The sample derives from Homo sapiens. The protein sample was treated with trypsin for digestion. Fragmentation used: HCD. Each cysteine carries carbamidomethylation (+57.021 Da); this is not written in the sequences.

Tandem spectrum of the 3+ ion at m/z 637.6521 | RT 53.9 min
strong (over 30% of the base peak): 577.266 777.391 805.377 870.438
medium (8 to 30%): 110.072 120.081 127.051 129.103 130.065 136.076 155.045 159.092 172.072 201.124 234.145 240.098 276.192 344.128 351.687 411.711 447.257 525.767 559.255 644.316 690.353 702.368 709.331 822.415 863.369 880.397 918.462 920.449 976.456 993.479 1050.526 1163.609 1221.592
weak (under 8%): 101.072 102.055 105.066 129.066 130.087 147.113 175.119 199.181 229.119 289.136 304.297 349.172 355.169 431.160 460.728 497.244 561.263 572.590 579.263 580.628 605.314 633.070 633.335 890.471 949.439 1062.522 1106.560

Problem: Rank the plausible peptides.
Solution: GNPYRYELIDIPMDSK, very strong

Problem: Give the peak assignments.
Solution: 102.055 [immonium E], 129.103 [y1-H2O], 130.087 [y1-NH3], 136.076 [immonium Y], 147.113 [y1], 155.045 [b2-NH3], 172.072 [b2], 201.124 [int(ID-CO)], 229.119 [int(ID)], 234.145 [y2], 289.136 [y5 2+], 344.128 [int(PMD)], 349.172 [y3], 431.160 [int(PMDS)], 497.244 [b8 2+], 559.255 [y5-H2O], 577.266 [y5], 580.628 [y14 3+], 690.353 [y6], 709.331 [int(PYRYE)], 805.377 [y7], 822.415 [int(PYRYEL)], 863.369 [b7-NH3], 870.438 [y14 2+], 880.397 [b7], 918.462 [y8], 976.456 [b8-NH3], 993.479 [b8], 1106.560 [b9], 1221.592 [b10]